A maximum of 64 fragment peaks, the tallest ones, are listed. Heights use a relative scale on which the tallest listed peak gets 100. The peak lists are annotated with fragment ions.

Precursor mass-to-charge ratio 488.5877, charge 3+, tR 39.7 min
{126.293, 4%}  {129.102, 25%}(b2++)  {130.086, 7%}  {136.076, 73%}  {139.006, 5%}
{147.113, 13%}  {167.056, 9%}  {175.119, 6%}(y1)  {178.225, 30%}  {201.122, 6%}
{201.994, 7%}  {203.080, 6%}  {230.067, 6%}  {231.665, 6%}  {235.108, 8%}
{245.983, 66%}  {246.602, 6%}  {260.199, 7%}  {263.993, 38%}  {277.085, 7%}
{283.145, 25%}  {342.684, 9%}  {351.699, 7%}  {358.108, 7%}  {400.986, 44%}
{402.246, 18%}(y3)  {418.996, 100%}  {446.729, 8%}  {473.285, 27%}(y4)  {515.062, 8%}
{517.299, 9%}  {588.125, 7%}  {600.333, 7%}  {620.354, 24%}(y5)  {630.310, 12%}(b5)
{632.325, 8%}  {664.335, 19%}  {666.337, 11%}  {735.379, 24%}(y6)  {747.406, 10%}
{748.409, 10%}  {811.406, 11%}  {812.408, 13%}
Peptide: KKEEDVDFANLR 99%
Elemental formula: C63H102N18O22
Calculated monoisotopic mass: 1462.7416 Da
Error: -0.2 ppm
Share of listed intensity explained: 18%
Cleavages seen: 7 of 11
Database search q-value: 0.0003
From protein: W2 domain-containing protein (PBANKA_0928200, A0A509AJX7)
Residues whose order the peaks leave open: E3-D5, N10-L11

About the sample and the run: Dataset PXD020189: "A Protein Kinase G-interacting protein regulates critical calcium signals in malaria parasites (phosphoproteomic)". In terms of species, the sample is from Plasmodium berghei ANKA. Proteins separated by SDS-PAGE, 180-220 kDa band excised, in-gel trypsin digestion, TiO2 then Fe-NTA phosphopeptide enrichment; nanoLC C18 90 min gradient, Orbitrap Fusion Lumos DDA with HCD. Digestion of the proteins employed trypsin. Spectrometer: Orbitrap Fusion Lumos.